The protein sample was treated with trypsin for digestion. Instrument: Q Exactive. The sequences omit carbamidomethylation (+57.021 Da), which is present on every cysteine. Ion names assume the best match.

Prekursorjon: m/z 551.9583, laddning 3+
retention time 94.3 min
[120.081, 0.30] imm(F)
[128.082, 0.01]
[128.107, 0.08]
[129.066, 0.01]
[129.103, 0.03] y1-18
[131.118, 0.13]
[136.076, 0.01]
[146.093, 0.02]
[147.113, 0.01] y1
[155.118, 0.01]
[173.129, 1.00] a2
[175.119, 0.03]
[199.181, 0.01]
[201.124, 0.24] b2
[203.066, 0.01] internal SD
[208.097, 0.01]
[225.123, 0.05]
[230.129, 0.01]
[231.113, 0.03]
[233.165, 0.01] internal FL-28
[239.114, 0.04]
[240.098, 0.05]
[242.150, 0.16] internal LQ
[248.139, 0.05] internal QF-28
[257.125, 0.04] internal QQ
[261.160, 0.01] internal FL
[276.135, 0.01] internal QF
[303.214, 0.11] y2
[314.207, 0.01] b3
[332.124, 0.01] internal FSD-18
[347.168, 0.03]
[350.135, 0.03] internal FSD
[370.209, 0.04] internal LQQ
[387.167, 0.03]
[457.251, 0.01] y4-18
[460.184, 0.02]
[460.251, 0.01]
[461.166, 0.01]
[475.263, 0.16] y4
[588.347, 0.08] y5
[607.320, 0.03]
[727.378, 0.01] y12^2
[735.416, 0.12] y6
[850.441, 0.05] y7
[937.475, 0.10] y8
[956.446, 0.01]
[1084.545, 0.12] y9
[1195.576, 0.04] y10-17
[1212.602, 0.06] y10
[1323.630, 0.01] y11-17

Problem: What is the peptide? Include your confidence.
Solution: SILQQFSDFLGDRK
Reliability: confident

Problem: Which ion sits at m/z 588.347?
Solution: The ion y5 gives the peak at m/z 588.347; it corresponds to the last 5 residues (LGDRK), charge 1+.

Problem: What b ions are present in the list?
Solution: b2 and b3.

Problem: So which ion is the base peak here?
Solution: The ion at m/z 173.129 is a2, corresponding to the first 2 residues (SI), charge 1+, minus CO.

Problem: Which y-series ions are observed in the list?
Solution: y1, y2, y4, y5, y6, y7, y8, y9, y10 and y12.